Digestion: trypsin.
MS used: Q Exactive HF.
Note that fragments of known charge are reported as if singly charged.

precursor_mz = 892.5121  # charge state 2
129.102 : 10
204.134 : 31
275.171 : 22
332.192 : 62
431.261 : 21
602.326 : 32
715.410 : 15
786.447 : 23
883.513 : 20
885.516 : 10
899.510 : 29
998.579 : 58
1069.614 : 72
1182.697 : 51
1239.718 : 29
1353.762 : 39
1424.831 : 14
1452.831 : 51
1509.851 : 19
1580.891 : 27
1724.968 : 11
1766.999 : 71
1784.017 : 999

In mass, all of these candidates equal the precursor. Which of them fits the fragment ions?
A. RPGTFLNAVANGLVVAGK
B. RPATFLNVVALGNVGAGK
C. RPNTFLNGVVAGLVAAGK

Candidate B.

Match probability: 0.99
Interpreted peaks:
y2: 204.134
y3: 275.171
y4: 332.192
y5: 431.261
y7: 602.326
y8: 715.410
y9: 786.447
y10: 885.516
b8: 899.510
b9: 998.579
b10: 1069.614
b11: 1182.697
b12: 1239.718
b13: 1353.762
b14: 1452.831
b15: 1509.851
b16: 1580.891
y1-H2O: 129.102
a14: 1424.831
precursor-H2O++: 883.513
precursor: 1784.017